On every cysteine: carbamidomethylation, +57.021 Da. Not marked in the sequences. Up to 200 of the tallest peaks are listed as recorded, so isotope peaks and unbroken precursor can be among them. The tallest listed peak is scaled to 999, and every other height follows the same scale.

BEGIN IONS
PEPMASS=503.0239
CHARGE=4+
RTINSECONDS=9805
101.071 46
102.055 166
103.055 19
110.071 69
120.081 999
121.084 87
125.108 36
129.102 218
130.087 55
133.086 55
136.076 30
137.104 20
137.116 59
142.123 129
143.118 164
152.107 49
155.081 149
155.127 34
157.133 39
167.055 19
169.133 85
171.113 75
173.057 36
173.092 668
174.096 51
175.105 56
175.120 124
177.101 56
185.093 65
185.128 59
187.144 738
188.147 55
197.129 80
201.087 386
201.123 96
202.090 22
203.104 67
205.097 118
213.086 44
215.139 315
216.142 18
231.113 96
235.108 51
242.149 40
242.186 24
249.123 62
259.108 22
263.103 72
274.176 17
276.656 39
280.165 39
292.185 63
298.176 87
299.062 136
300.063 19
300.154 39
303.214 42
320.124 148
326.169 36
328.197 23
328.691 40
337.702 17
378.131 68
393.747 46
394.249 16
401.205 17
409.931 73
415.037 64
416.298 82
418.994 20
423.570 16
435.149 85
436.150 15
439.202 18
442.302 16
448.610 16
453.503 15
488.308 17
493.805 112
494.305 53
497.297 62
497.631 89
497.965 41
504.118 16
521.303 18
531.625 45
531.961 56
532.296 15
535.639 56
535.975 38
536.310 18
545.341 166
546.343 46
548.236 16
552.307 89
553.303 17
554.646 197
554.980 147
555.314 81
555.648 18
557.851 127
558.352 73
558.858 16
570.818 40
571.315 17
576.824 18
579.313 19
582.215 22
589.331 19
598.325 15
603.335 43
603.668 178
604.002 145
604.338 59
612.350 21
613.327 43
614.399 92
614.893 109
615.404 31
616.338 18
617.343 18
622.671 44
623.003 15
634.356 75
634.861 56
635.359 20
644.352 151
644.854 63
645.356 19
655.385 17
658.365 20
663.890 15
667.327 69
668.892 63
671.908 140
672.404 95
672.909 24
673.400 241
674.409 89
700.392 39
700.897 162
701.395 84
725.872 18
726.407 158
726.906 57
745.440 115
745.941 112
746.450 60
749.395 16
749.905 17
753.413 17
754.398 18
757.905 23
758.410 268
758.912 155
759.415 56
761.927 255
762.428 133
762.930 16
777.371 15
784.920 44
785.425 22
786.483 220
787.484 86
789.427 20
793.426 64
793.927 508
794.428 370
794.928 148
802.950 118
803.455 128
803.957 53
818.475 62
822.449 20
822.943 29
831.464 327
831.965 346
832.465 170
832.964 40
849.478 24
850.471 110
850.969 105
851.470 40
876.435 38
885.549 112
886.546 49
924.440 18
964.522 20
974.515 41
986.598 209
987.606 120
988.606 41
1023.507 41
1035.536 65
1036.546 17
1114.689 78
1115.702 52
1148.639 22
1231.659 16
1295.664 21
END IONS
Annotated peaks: 175.120 [y1 +R], 303.214 [y2 +K], 416.298 [y3 +I], 545.341 [y4 +E], 673.400 [y5 +Q], 786.483 [y6 +L], 393.747 [y6 2+], 885.549 [y7 +V], 986.598 [y8 +T], 493.805 [y8 2+], 1114.689 [y9 +K], 557.851 [y9 2+], 614.399 [y10 2+ +I], 409.931 [y10 3+], 671.908 [y11 2+ +D], 745.440 [y12 2+ +F], 497.297 [y12 3+], 802.950 [y13 2+ +D], 535.639 [y13 3+], 831.464 [y14 2+ +G], 554.646 [y14 3+], 603.668 [y15 3+ +F], 201.087 [b2 +AE], 655.385 [y5-H2O], 328.197 [y5-H2O 2+], 328.691 [y5-NH3 2+], 822.943 [y14-NH3 2+], 173.092 [a2], 173.057 [internal GD], 177.101 [internal FG-CO], 201.123 [internal TV], 205.097 [internal FG], 235.108 [internal DF-CO], 242.149 [internal LQ], 242.186 [internal IK], 263.103 [internal DF], 320.124 [internal FGD], 378.131 [internal DFD], 435.149 [internal GDFD], 442.302 [internal IKTV], 101.071 [Q immonium], 102.055 [E immonium], 120.081 [F immonium], 121.084 [F immonium iso1], 174.096 [a2 iso1], 202.090 [b2 iso1], 394.249 [y6 2+ iso1], 436.150 [internal GDFD iso1], 494.305 [y8 2+ iso1], 497.631 [y12 3+ iso1], 497.965 [y12 3+ iso2], 535.975 [y13 3+ iso1], 536.310 [y13 3+ iso2], 546.343 [y4 iso1], 554.980 [y14 3+ iso1], 555.314 [y14 3+ iso2], 555.648 [y14 3+ iso3], 558.352 [y9 2+ iso1], 558.858 [y9 2+ iso2], 604.002 [y15 3+ iso1], 604.338 [y15 3+ iso2], 672.404 [y11 2+ iso1], 672.909 [y11 2+ iso2], 674.409 [y5 iso1], 745.941 [y12 2+ iso1], 787.484 [y6 iso1], 803.455 [y13 2+ iso1], 803.957 [y13 2+ iso2], 831.965 [y14 2+ iso1], 832.465 [y14 2+ iso2], 832.964 [y14 2+ iso3], 886.546 [y7 iso1], 987.606 [y8 iso1], 988.606 [y8 iso2], 1115.702 [y9 iso1]
Possible peptides:
1) AEFGDFDIKTVLQEIKR (0.99)
Intensity explained: 50%
Cleavages seen: 15 of 16
Neutral mass: 2008.066 Da

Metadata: Organism of origin: Homo sapiens. Recorded for this sample: material: prostate tissue, FFPE radical prostatectomy; extract: whole cell protein extract, FASP digest; method: super-SILAC spike-in, SAX fractionation, Q Exactive. Protein digestion was performed with trypsin. For these spectra the fragmentation method was HCD.